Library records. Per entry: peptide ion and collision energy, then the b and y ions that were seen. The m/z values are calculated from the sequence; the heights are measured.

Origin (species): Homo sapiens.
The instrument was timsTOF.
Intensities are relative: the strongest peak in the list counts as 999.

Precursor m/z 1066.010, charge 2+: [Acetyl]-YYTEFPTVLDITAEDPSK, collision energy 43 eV
```
1) mz:331.198 | ab:261 | ann:y3
2) mz:369.145 | ab:744 | ann:b2
3) mz:446.225 | ab:295 | ann:y4
4) mz:470.192 | ab:537 | ann:b3
5) mz:575.267 | ab:389 | ann:y5
6) mz:599.235 | ab:543 | ann:b4
7) mz:646.304 | ab:261 | ann:y6
8) mz:746.303 | ab:999 | ann:b5
9) mz:747.352 | ab:422 | ann:y7
10) mz:860.436 | ab:221 | ann:y8
11) mz:944.404 | ab:442 | ann:b7
12) mz:975.463 | ab:208 | ann:y9
13) mz:1043.472 | ab:456 | ann:b8
14) mz:1088.547 | ab:429 | ann:y10
15) mz:1156.556 | ab:275 | ann:b9
16) mz:1187.615 | ab:442 | ann:y11
17) mz:1288.663 | ab:282 | ann:y12
18) mz:1384.667 | ab:342 | ann:b11
19) mz:1385.716 | ab:563 | ann:y13
20) mz:1532.784 | ab:309 | ann:y14
21) mz:1661.827 | ab:355 | ann:y15
```

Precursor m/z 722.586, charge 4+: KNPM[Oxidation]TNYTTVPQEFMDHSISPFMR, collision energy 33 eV
```
1) mz:227.118 | ab:646 | ann:y3^2+
2) mz:550.281 | ab:529 | ann:y4
3) mz:637.313 | ab:256 | ann:y5
4) mz:702.324 | ab:267 | ann:b6
5) mz:750.397 | ab:267 | ann:y6
6) mz:861.392 | ab:577 | ann:y14^2+
7) mz:865.387 | ab:513 | ann:b7
8) mz:961.450 | ab:999 | ann:y16^2+
9) mz:974.488 | ab:166 | ann:y8
10) mz:1067.483 | ab:208 | ann:b9
11) mz:1069.469 | ab:342 | ann:b18^2+
12) mz:1089.515 | ab:422 | ann:y9
13) mz:1166.551 | ab:224 | ann:b10
```

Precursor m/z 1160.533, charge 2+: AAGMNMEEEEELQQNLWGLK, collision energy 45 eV
```
1) mz:317.218 | ab:522 | ann:y3
2) mz:445.186 | ab:213 | ann:b5
3) mz:503.298 | ab:335 | ann:y4
4) mz:576.227 | ab:374 | ann:b6
5) mz:616.382 | ab:999 | ann:y5
6) mz:705.269 | ab:606 | ann:b7
7) mz:730.425 | ab:438 | ann:y6
8) mz:834.312 | ab:213 | ann:b8
9) mz:858.483 | ab:470 | ann:y7
10) mz:963.355 | ab:290 | ann:b9
11) mz:986.542 | ab:271 | ann:y8
12) mz:1099.626 | ab:316 | ann:y9
13) mz:1221.440 | ab:348 | ann:b11
14) mz:1228.668 | ab:483 | ann:y10
15) mz:1357.711 | ab:309 | ann:y11
16) mz:1486.754 | ab:535 | ann:y12
```

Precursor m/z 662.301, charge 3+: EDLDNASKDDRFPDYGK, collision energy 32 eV
```
1) mz:245.077 | ab:324 | ann:b2
2) mz:367.198 | ab:279 | ann:y3
3) mz:441.727 | ab:544 | ann:y7^2+
4) mz:473.188 | ab:203 | ann:b4
5) mz:499.241 | ab:999 | ann:y8^2+
6) mz:556.754 | ab:603 | ann:y9^2+
7) mz:579.277 | ab:351 | ann:y5
8) mz:587.231 | ab:130 | ann:b5
9) mz:620.801 | ab:270 | ann:y10^2+
10) mz:630.279 | ab:410 | ann:b11^2+
11) mz:658.268 | ab:468 | ann:b6
12) mz:664.318 | ab:500 | ann:y11^2+
13) mz:699.836 | ab:940 | ann:y12^2+
14) mz:703.813 | ab:423 | ann:b12^2+
15) mz:756.857 | ab:207 | ann:y13^2+
16) mz:809.853 | ab:544 | ann:b14^2+
17) mz:814.371 | ab:423 | ann:y14^2+
18) mz:870.913 | ab:410 | ann:y15^2+
19) mz:882.447 | ab:171 | ann:y7
20) mz:919.895 | ab:612 | ann:b16^2+
21) mz:928.427 | ab:369 | ann:y16^2+
22) mz:988.422 | ab:310 | ann:b9
23) mz:1112.501 | ab:292 | ann:y9
```

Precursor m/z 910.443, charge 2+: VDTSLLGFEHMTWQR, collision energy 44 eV
```
1) mz:316.150 | ab:520 | ann:b3
2) mz:403.182 | ab:705 | ann:b4
3) mz:489.257 | ab:344 | ann:y3
4) mz:516.266 | ab:604 | ann:b5
5) mz:590.305 | ab:403 | ann:y4
6) mz:629.350 | ab:403 | ann:b6
7) mz:686.372 | ab:344 | ann:b7
8) mz:721.345 | ab:999 | ann:y5
9) mz:858.404 | ab:688 | ann:y6
10) mz:962.483 | ab:453 | ann:b9
11) mz:987.447 | ab:823 | ann:y7
12) mz:1134.515 | ab:520 | ann:y8
13) mz:1191.536 | ab:705 | ann:y9
14) mz:1230.582 | ab:453 | ann:b11
15) mz:1304.620 | ab:571 | ann:y10
16) mz:1504.737 | ab:252 | ann:y12
```

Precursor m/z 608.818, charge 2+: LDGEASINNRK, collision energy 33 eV
```
1) mz:286.140 | ab:298 | ann:b3
2) mz:415.182 | ab:744 | ann:b4
3) mz:417.257 | ab:383 | ann:y3
4) mz:486.219 | ab:399 | ann:b5
5) mz:531.300 | ab:680 | ann:y4
6) mz:573.251 | ab:399 | ann:b6
7) mz:644.384 | ab:478 | ann:y5
8) mz:731.416 | ab:999 | ann:y6
9) mz:802.453 | ab:229 | ann:y7
10) mz:914.421 | ab:356 | ann:b9
11) mz:931.496 | ab:218 | ann:y8
12) mz:988.517 | ab:324 | ann:y9
13) mz:1103.544 | ab:154 | ann:y10
```

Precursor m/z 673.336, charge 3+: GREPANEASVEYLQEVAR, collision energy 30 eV
```
1) mz:345.224 | ab:486 | ann:y3
2) mz:413.196 | ab:486 | ann:b8^2+
3) mz:440.225 | ab:248 | ann:b4
4) mz:474.267 | ab:621 | ann:y4
5) mz:504.261 | ab:551 | ann:y8^2+
6) mz:506.246 | ab:189 | ann:b10^2+
7) mz:511.262 | ab:373 | ann:b5
8) mz:570.768 | ab:400 | ann:b11^2+
9) mz:602.326 | ab:286 | ann:y5
10) mz:625.305 | ab:578 | ann:b6
11) mz:708.841 | ab:999 | ann:b13^2+
12) mz:715.410 | ab:691 | ann:y6
13) mz:754.348 | ab:324 | ann:b7
14) mz:825.385 | ab:216 | ann:b8
15) mz:878.473 | ab:238 | ann:y7
16) mz:912.417 | ab:335 | ann:b9
17) mz:922.445 | ab:464 | ann:b17^2+
18) mz:1007.516 | ab:243 | ann:y8
19) mz:1011.485 | ab:232 | ann:b10
20) mz:1140.528 | ab:227 | ann:b11
21) mz:1303.591 | ab:254 | ann:b12
```

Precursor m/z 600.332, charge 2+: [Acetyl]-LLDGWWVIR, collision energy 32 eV
```
1) mz:269.186 | ab:545 | ann:b2
2) mz:288.203 | ab:214 | ann:y2
3) mz:384.213 | ab:216 | ann:b3
4) mz:387.271 | ab:202 | ann:y3
5) mz:441.234 | ab:150 | ann:b4
6) mz:573.351 | ab:179 | ann:y4
7) mz:627.314 | ab:129 | ann:b5
8) mz:759.430 | ab:173 | ann:y5
9) mz:813.393 | ab:104 | ann:b6
10) mz:816.452 | ab:641 | ann:y6
11) mz:931.478 | ab:999 | ann:y7
12) mz:1044.562 | ab:204 | ann:y8
```

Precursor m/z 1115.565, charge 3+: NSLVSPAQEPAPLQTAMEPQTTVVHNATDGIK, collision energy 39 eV
```
1) mz:414.235 | ab:440 | ann:b4
2) mz:501.267 | ab:230 | ann:b5
3) mz:692.365 | ab:726 | ann:y13^2+
4) mz:740.891 | ab:999 | ann:y14^2+
5) mz:797.415 | ab:453 | ann:b8
6) mz:855.432 | ab:192 | ann:y8
7) mz:926.458 | ab:217 | ann:b9
8) mz:1023.511 | ab:273 | ann:b10
9) mz:1077.547 | ab:335 | ann:y20^2+
10) mz:1126.073 | ab:559 | ann:y21^2+
11) mz:1161.592 | ab:714 | ann:y22^2+
12) mz:1210.118 | ab:292 | ann:y23^2+
13) mz:1274.639 | ab:763 | ann:y24^2+
14) mz:1338.669 | ab:416 | ann:y25^2+
15) mz:1422.714 | ab:230 | ann:y27^2+
16) mz:1466.229 | ab:534 | ann:y28^2+
```

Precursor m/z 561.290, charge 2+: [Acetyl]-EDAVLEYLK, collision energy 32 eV
```
1) mz:260.197 | ab:487 | ann:y2
2) mz:287.087 | ab:424 | ann:b2
3) mz:358.124 | ab:594 | ann:b3
4) mz:423.260 | ab:386 | ann:y3
5) mz:457.193 | ab:626 | ann:b4
6) mz:552.303 | ab:474 | ann:y4
7) mz:570.277 | ab:569 | ann:b5
8) mz:665.387 | ab:999 | ann:y5
9) mz:764.455 | ab:582 | ann:y6
10) mz:835.492 | ab:500 | ann:y7
11) mz:950.519 | ab:348 | ann:y8
```